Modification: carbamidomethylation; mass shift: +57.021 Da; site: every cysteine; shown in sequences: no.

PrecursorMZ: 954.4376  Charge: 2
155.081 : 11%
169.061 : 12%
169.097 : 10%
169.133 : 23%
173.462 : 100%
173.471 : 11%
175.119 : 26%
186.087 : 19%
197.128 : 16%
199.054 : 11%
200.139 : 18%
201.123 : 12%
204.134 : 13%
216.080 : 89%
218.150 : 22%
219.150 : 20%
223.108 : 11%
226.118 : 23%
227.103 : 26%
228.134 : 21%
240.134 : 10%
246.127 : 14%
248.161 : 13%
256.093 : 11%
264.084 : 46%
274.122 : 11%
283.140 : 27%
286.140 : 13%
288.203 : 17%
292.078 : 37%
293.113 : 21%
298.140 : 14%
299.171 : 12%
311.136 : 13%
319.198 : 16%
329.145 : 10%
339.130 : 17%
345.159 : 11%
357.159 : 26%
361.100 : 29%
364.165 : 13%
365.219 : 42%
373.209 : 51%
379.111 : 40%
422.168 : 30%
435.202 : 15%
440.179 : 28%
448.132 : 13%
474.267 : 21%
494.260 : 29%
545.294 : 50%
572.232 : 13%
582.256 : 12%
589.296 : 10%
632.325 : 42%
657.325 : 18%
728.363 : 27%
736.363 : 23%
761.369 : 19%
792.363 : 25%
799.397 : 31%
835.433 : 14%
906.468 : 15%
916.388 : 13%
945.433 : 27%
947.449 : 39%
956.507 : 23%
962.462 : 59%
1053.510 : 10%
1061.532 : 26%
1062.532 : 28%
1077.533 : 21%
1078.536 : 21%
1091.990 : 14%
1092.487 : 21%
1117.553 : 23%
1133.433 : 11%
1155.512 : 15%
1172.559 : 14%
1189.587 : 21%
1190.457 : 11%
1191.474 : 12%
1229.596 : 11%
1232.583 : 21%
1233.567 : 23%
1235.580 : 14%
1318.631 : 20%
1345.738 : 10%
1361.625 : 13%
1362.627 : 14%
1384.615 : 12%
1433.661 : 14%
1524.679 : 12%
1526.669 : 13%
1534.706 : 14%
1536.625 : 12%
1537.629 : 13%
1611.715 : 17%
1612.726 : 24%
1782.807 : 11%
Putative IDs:
  QGSTTDEQVYAAYEFAK [99%]
Calculated mass: 1906.8585 Da
Error: +1.1 ppm
Interpreted peaks: {"b2-NH3+": 169.061, "b2+": 186.087, "y2-H2O+": 200.139, "y2-NH3+": 201.123, "y2+": 218.150, "b3-NH3+": 256.093, "y3+": 365.219, "internal-YEF-H2O": 422.168, "internal-YEF": 440.179, "y4+": 494.260, "b6-H2O+": 572.232, "y5+": 657.325, "y6+": 728.363, "y7+": 799.397, "p-H2O++": 945.433, "y8+": 962.462, "y9+": 1061.532, "y9+ isotope": 1062.532, "y10-NH3+": 1172.559, "y10+": 1189.587, "y11+": 1318.631, "y12+": 1433.661, "y13+": 1534.706}

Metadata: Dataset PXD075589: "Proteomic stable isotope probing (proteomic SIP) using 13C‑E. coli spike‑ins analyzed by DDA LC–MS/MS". Recorded for this sample: organism: mouse gut microbiome with Escherichia coli spike-in; material: feces peptides spiked with E. coli peptides; treatment: 13C-labeled E. coli peptide spike-in; dose: 2 atom% 13C. Proteins were digested with trypsin. The instrument in this experiment was Orbitrap Fusion; ions were fragmented by HCD.